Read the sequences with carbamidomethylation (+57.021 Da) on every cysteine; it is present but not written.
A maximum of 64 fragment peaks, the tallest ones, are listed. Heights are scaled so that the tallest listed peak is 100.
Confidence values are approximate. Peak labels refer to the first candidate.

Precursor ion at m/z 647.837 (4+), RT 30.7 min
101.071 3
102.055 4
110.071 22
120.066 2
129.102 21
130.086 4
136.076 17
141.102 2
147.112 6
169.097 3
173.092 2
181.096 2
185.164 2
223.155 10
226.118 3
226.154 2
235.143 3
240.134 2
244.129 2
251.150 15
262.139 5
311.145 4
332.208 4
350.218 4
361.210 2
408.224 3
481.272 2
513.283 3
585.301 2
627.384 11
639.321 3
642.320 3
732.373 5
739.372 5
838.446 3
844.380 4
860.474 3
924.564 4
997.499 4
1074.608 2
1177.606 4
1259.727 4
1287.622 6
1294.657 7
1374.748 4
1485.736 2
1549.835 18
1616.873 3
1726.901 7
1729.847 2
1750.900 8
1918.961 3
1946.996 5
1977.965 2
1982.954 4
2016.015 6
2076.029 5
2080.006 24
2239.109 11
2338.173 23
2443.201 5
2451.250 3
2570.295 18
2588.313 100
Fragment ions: 2588.313 precursor; 2338.173 y20; 110.071 immonium H; 129.102 y1-H2O; 136.076 immonium Y; 251.150 b2; 2239.109 y19; 223.155 a2; 1294.657 precursor²⁺; 1726.901 y15-H2O; 147.112 y1; 262.139 y2; 2076.029 y18; 732.373 y6; 1946.996 y17; 1374.748 y12; 130.086 y1-NH3; 332.208 b3-H2O; 1259.727 y11; 102.055 immonium E; 350.218 b3; 844.380 b7; 2451.250 y21; 642.320 b5; 101.071 immonium Q; 1616.873 y14; 513.283 b4; 860.474 y7; 1074.608 y9; 585.301 y20⁴⁺; 481.272 y8²⁺; 244.129 y2-H2O; 361.210 y3
Best hit: HLVYESDQNKDGKLTKEEIVDK (confidence 99%)
Elemental formula: C112H182N30O40
Calculated mass: 2587.3130 Da
Share of listed intensity explained: 66%
Cleavages seen: 16 of 21
Species: Mus musculus
Neutral mass: 2587.319 Da
Stretches of unproven order: S6-D7, N9-K10, G12-K13, E17-I19

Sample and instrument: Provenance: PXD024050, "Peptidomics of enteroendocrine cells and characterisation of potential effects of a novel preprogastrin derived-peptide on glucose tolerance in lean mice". Sample origin: Mus musculus. Enzyme field: none; sample not digested. Instrument = Q Exactive.